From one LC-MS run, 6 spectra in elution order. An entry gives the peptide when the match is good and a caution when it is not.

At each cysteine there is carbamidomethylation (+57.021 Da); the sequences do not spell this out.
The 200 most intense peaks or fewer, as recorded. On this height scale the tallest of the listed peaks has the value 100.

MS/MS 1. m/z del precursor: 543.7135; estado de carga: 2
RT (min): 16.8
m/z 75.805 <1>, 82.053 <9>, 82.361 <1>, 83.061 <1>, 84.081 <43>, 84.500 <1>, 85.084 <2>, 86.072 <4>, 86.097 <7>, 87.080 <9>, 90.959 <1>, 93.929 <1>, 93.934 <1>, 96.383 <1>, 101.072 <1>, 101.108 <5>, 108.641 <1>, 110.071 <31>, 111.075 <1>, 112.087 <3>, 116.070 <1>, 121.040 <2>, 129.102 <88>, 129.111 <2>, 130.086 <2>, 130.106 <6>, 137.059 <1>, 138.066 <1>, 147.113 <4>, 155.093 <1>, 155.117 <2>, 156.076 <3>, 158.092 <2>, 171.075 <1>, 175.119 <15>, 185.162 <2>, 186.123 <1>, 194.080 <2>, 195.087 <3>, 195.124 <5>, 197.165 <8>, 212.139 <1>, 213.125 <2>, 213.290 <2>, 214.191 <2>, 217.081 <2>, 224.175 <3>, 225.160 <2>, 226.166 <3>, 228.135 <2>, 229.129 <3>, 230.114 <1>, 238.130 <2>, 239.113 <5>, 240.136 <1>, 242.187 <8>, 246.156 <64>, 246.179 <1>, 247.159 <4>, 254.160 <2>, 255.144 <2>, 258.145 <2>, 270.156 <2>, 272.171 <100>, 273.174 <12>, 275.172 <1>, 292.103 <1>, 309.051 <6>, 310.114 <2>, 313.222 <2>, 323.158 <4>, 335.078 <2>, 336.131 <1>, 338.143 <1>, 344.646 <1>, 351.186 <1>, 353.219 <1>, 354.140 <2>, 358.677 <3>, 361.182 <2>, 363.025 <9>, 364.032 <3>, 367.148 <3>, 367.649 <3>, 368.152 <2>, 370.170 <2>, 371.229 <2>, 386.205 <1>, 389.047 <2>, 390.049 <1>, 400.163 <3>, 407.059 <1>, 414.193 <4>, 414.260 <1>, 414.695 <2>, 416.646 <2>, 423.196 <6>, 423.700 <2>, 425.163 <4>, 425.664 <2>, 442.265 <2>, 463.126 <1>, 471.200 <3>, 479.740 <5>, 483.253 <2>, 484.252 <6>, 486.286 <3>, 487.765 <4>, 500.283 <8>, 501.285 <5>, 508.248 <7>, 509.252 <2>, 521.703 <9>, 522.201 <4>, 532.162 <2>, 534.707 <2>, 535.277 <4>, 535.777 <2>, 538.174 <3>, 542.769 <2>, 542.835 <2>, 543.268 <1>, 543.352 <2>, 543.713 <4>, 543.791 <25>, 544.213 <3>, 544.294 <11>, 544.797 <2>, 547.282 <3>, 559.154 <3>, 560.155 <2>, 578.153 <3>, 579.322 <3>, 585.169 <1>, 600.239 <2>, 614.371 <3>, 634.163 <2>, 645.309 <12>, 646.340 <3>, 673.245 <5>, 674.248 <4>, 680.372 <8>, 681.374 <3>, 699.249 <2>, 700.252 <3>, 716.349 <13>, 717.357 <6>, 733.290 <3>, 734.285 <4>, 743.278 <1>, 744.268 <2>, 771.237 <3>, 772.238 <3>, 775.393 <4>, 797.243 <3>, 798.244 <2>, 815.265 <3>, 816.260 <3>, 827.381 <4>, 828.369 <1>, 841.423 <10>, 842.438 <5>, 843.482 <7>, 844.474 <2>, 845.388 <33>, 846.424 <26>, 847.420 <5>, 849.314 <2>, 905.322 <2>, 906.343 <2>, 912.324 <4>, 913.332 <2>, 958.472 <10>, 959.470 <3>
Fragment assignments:
y2: 272.171
imm. H: 110.071
y1: 175.119
y2 isotope: 273.174
y6: 680.372
y4: 484.252
b2: 239.113
prec++: 543.713
b7-H2O: 797.243
prec++ isotope: 544.213
b7: 815.265
imm. R-NH3: 112.087
y6 isotope: 681.374
y2-H2O: 254.160
y2-NH3: 255.144
b3-H2O: 389.047
prec-H2O++: 534.707
y1-NH3: 158.092
b7-H2O isotope: 798.244
y3-NH3: 370.170
b3: 407.059
imm. H isotope: 111.075
b5-H2O: 585.169
Assignment: HTDPVPDPR + an iron(III) ion in place of three protons (+52.911 Da) (site open)
Reliability: 90%

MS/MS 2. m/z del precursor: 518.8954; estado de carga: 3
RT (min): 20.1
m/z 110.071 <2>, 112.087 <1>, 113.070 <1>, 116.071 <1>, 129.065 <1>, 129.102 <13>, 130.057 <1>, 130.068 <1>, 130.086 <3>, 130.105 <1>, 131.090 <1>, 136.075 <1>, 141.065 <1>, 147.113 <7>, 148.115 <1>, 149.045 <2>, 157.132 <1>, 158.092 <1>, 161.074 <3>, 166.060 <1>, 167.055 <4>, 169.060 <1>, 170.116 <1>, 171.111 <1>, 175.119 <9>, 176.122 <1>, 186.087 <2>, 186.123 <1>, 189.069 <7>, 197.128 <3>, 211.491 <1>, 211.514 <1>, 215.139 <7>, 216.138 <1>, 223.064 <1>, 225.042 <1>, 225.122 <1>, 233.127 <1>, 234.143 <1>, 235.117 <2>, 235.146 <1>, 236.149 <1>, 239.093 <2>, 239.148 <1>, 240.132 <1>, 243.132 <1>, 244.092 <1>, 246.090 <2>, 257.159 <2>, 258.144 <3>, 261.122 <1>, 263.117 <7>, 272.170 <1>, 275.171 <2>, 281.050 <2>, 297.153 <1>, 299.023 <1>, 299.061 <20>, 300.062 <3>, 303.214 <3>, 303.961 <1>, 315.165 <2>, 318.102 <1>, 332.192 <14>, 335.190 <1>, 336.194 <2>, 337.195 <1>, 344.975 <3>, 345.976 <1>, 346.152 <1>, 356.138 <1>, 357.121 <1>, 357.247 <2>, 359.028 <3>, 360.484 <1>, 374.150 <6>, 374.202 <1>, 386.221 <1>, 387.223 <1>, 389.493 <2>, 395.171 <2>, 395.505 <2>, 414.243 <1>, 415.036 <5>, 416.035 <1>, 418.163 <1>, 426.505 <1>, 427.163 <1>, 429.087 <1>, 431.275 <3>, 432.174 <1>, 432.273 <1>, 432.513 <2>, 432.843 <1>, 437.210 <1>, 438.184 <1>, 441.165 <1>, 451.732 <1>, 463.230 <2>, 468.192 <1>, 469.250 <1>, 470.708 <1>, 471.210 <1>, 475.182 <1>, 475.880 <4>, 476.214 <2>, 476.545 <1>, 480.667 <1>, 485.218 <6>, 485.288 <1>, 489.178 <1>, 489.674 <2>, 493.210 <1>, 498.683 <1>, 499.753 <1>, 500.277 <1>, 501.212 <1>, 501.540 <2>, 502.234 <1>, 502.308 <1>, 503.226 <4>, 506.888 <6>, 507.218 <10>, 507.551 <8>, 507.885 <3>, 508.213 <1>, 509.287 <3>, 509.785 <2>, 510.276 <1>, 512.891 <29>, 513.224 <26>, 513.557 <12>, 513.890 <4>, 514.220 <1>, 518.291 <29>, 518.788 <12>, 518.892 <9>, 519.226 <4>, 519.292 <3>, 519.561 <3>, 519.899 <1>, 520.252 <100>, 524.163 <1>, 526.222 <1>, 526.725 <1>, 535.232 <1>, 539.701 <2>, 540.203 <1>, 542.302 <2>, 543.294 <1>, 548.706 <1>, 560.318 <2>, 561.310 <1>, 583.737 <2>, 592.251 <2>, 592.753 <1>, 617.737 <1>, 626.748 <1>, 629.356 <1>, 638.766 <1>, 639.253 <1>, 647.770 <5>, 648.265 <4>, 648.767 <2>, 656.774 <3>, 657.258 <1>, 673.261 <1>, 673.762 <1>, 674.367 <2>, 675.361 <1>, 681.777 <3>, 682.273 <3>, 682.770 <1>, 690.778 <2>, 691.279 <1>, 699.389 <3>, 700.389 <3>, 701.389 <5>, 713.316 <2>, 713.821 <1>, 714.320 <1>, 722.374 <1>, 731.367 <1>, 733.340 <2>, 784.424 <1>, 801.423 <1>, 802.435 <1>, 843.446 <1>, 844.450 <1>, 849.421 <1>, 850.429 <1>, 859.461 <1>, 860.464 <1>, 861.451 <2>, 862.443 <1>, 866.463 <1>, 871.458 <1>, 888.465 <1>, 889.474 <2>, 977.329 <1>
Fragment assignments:
prec-H2O+++: 512.891
prec-H2O+++ isotope: 513.224
prec-H2O+++ 2nd isotope: 513.557
prec+++: 518.892
y1: 175.119
a2: 215.139
y10-H2O++: 647.770
prec+++ isotope: 519.226
prec-H2O+++ 3rd isotope: 513.890
y11+++: 475.880
b11-H2O++: 681.777
y2: 303.214
y10++: 656.774
prec+++ 2nd isotope: 519.561
y3: 431.275
b11-H2O++ isotope: 682.273
y4: 560.318
y11+++ isotope: 476.214
y9++: 592.251
y5: 674.367
y9+++ isotope: 395.505
b11++: 690.778
y9-NH3++: 583.737
y11++: 713.316
y9+++: 395.171
y4-H2O: 542.302
y7++: 470.708
y9++ isotope: 592.753
b11-H2O++ 2nd isotope: 682.770
y11++ isotope: 713.821
y11+++ 2nd isotope: 476.545
y8++: 535.232
prec+++ 3rd isotope: 519.899
y8-H2O++: 526.222
b11++ isotope: 691.279
y3++: 216.138
y1-NH3: 158.092
imm. R-NH3: 112.087
b2: 243.132
b2-H2O: 225.122
y10+++: 438.184
y3-NH3: 414.243
y4-NH3: 543.294
y1 isotope: 176.122
y11++ 2nd isotope: 714.320
y7++ isotope: 471.210
y8-H2O++ isotope: 526.725
Assignment: ELENEVENEQKR, carrying a calcium ion in place of two protons (+37.947 Da) at an undetermined site
Reliability: 90%

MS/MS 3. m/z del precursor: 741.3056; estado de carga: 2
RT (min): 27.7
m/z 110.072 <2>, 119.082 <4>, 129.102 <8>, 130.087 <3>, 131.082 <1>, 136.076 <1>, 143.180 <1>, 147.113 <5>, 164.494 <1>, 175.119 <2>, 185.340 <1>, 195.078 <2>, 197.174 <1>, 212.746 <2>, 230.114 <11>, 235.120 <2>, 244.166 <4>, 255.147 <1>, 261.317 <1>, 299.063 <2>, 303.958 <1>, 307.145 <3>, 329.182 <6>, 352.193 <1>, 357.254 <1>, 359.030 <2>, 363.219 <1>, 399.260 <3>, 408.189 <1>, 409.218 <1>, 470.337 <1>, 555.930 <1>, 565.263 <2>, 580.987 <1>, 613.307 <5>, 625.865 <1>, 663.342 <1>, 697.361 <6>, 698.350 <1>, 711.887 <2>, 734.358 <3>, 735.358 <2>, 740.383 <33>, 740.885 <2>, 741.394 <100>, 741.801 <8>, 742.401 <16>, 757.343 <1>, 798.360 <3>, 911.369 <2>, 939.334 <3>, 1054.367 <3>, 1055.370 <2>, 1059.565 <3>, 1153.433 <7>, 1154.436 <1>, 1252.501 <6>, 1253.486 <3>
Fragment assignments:
b2: 230.114
y1-H2O: 129.102
y9: 1153.433
y10: 1252.501
b3: 329.182
y1: 147.113
y8: 1054.367
y2: 307.145
y7: 939.334
y1-NH3: 130.087
y8 isotope: 1055.370
y9 isotope: 1154.436
imm. Y: 136.076
y3: 408.189
Assignment: TQVVDCGEYTCK plus a sodium ion in place of a proton (+21.982 Da), site not determined
Reliability: 90%

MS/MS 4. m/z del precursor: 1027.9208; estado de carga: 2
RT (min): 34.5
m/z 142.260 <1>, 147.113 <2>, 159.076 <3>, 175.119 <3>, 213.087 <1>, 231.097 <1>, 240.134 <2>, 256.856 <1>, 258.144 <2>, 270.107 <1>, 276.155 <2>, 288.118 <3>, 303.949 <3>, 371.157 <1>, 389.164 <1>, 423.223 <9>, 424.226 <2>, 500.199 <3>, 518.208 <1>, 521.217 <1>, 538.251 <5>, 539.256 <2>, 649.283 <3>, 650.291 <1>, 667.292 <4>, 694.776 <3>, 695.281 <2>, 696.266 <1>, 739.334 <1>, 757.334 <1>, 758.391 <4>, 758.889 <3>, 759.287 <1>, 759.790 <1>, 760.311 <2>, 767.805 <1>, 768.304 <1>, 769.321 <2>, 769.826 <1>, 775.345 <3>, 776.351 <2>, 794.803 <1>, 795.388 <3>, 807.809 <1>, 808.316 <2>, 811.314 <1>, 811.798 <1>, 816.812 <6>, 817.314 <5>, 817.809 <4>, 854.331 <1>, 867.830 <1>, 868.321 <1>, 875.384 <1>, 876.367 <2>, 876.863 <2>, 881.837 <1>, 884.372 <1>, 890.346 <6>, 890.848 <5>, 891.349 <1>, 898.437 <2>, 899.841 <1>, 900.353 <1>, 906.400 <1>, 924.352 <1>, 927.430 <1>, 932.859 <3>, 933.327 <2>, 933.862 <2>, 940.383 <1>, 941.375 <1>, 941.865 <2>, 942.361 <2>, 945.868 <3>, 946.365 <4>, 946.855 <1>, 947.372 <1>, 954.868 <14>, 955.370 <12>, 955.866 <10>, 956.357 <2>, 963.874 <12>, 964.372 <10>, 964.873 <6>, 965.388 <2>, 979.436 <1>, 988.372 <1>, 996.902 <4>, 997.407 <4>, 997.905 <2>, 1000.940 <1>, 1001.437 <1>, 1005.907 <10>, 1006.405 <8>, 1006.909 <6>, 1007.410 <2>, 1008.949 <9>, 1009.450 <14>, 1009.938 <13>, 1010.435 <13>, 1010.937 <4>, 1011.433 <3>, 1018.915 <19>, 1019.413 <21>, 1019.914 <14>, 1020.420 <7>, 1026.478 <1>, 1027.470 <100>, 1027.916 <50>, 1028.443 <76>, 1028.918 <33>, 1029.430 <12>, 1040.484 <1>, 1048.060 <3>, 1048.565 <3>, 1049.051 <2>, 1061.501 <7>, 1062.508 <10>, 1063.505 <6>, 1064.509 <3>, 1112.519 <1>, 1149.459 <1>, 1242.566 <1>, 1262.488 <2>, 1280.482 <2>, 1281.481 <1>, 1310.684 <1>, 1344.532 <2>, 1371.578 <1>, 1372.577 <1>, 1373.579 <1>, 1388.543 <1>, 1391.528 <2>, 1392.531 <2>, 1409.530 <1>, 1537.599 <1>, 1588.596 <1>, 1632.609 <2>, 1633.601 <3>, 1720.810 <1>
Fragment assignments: none made
Assignment: no reliable match

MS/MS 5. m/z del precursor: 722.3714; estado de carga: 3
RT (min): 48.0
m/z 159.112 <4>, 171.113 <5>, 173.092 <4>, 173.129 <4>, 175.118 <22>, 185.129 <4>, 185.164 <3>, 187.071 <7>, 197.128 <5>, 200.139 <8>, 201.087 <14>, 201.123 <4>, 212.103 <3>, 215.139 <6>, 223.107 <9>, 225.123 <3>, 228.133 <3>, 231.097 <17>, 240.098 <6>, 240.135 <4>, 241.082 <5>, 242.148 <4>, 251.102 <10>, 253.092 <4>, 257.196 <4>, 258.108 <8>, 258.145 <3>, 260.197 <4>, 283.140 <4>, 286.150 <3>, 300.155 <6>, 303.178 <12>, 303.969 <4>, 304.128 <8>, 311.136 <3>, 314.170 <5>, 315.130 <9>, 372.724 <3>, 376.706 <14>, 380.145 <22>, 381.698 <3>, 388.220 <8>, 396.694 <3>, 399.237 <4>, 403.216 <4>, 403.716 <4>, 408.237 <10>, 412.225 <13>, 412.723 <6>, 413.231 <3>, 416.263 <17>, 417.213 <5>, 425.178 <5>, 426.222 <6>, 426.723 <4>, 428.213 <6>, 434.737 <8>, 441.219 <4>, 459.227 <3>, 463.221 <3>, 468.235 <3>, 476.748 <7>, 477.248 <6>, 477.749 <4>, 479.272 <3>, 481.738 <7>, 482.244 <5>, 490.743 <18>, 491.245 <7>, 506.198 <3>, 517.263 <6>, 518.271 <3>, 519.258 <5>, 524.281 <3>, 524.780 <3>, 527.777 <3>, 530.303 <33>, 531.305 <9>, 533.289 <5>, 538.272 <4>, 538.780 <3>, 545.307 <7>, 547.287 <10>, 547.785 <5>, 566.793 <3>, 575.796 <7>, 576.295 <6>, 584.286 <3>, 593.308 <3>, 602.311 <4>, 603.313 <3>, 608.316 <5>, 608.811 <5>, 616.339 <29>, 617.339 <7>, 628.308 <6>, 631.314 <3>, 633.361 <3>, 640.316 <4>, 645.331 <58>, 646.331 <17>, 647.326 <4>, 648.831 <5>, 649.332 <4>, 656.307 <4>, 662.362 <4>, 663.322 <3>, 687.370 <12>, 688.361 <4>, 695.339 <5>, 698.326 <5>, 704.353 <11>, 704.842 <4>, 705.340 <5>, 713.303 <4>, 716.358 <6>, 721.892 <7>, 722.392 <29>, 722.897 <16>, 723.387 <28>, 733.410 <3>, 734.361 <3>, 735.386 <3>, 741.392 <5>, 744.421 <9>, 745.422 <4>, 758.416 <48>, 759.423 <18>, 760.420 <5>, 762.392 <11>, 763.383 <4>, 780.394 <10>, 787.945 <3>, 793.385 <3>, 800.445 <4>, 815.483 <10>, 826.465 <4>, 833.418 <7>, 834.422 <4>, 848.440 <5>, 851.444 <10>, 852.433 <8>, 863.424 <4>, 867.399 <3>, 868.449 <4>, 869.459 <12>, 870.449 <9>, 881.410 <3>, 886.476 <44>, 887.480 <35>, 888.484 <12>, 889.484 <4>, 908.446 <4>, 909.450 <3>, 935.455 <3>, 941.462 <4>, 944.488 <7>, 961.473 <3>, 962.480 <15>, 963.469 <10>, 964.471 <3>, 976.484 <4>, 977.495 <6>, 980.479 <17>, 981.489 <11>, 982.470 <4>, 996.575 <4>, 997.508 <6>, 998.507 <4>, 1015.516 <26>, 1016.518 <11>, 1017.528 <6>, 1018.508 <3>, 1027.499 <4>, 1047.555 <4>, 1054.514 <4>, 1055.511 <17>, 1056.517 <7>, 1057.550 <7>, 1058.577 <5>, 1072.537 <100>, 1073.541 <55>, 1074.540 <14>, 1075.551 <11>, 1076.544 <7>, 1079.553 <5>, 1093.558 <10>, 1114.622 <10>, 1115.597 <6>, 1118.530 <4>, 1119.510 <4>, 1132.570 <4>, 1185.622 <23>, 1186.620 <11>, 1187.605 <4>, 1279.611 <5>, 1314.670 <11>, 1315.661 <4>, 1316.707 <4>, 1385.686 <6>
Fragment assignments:
y5: 645.331
y6: 758.416
y7: 886.476
y7 isotope: 887.480
y4: 530.303
y8: 1015.516
y1: 175.118
y6 isotope: 759.423
y3: 416.263
y5 isotope: 646.331
y7 2nd isotope: 888.484
y2: 303.178
y7-NH3: 869.459
b13++: 704.353
y8 isotope: 1016.518
y4 isotope: 531.305
y7-H2O++: 434.737
int. S[+27.9949]AA: 258.108
b11++: 575.796
y8 2nd isotope: 1017.528
int. S[+27.9949]AA-H2O: 240.098
y5-NH3: 628.308
prec-H2O+++: 716.358
y8-H2O: 997.508
b11++ isotope: 576.295
b10: 1079.553
y5-H2O++: 314.170
b6: 695.339
b12: 1279.611
y6 2nd isotope: 760.420
y6-NH3: 741.392
y8-H2O isotope: 998.507
b12++: 640.316
y3-NH3: 399.237
b11-H2O: 1132.570
b2: 257.196
y7 3rd isotope: 889.484
b11-H2O++: 566.793
b12-H2O++: 631.314
y2-NH3: 286.150
y14++: 793.385
Assignment: KKHADS[+27.9949]AAELAEQIDNLQR
Reliability: 45%
Competing matches: KK[+27.9949]HADSAAELAEQIDNLQR (prob. 15%); [+27.9949]-KKHADSAAELAEQIDNLQR (prob. 10%); K[+27.9949]KHADSAAELAEQIDNLQR (prob. 5%); something unlisted (prob. 25%)
The peaks do not settle the modification site.

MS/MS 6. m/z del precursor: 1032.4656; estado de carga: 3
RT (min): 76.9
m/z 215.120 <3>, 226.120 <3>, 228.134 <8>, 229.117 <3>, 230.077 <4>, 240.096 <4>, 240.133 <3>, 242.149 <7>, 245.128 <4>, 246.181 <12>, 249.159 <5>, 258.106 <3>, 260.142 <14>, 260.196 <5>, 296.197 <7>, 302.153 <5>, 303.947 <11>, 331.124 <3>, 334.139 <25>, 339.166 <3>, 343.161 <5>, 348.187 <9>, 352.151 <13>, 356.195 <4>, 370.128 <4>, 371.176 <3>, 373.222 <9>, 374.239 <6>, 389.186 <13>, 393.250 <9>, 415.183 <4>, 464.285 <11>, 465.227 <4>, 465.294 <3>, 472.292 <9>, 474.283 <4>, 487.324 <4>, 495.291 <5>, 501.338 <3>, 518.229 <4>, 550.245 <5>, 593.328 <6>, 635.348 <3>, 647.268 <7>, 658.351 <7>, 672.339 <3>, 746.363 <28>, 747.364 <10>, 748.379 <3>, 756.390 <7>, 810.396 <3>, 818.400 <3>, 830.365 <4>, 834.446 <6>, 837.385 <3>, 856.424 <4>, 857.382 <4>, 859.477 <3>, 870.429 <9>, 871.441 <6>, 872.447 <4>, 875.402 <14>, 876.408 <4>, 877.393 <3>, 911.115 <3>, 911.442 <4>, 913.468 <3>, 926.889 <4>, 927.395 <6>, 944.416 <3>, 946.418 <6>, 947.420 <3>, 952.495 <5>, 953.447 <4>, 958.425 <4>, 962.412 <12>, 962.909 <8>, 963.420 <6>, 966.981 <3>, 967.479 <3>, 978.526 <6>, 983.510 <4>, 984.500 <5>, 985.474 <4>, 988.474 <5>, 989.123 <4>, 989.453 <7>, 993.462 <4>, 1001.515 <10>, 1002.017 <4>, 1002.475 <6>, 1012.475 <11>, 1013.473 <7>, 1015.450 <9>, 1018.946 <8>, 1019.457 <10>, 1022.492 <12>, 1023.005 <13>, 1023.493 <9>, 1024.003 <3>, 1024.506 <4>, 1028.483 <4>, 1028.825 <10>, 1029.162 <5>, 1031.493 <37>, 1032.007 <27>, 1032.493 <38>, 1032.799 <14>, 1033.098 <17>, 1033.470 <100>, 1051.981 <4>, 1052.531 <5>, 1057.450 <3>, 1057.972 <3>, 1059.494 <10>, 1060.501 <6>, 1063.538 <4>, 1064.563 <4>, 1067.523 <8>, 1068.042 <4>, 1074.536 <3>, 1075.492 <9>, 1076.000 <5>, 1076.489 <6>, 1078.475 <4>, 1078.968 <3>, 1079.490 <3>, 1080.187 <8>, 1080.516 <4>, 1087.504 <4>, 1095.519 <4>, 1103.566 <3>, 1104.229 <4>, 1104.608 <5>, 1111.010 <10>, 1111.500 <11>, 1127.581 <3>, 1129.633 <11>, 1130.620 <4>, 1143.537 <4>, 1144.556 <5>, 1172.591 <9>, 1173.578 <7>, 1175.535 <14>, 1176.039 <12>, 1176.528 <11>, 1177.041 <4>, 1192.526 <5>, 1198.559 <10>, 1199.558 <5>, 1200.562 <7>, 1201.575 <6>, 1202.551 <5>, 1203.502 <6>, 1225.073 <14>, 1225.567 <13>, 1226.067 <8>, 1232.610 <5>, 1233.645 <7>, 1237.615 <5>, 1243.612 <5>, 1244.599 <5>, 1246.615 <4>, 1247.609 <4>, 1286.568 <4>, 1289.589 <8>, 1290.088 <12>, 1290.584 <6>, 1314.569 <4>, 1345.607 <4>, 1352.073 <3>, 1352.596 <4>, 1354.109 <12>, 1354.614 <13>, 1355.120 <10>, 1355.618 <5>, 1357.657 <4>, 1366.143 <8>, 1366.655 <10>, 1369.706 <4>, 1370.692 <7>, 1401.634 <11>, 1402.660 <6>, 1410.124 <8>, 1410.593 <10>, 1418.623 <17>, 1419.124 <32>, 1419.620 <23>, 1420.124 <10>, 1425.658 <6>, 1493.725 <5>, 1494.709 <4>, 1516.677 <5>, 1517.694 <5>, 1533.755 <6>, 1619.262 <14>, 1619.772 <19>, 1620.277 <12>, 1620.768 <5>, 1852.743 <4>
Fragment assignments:
y25++ isotope: 1419.124
y25++ 2nd isotope: 1419.620
y25++: 1418.623
y21++: 1175.535
b2: 260.142
y22++: 1225.073
b3: 389.186
y22++ isotope: 1225.567
y24++ isotope: 1354.614
y21++ isotope: 1176.039
y24++: 1354.109
y23++ isotope: 1290.088
y17++: 962.412
y2: 246.181
y12: 1401.634
y4: 464.285
b9: 1059.494
y25++ 3rd isotope: 1420.124
y20++: 1111.010
y24++ 2nd isotope: 1355.120
b10: 1172.591
y7: 870.429
y3: 393.250
y19++: 1075.492
y22++ 2nd isotope: 1226.067
y17++ isotope: 962.909
y25-NH3++: 1410.124
y23++: 1289.589
y18++: 1018.946
y6: 756.390
b5: 647.268
int. LAG: 242.149
y10: 1200.562
b9 isotope: 1060.501
b8: 946.418
y10 isotope: 1201.575
y16++ isotope: 927.395
y5: 593.328
y23++ 2nd isotope: 1290.584
y13: 1516.677
b11: 1243.612
y24++ 3rd isotope: 1355.618
y19++ isotope: 1076.000
b7-H2O: 857.382
y8: 983.510
b4: 518.229
y16++: 926.889
y16: 1852.743
y24-NH3++: 1345.607
y9: 1143.537
b24++: 1352.073
b8 isotope: 947.420
b3-H2O: 371.176
Assignment: MKEEEVEALLAGQEDSNGCINYEAFVK with a sodium ion in place of a proton (+21.982 Da) (unlocalised)
Reliability: 90%

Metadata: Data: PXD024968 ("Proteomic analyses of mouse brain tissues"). The sample was sourced from Mus musculus. The peptides come from proteins digested with trypsin. Fragmentation: HCD; instrument: Q Exactive HF.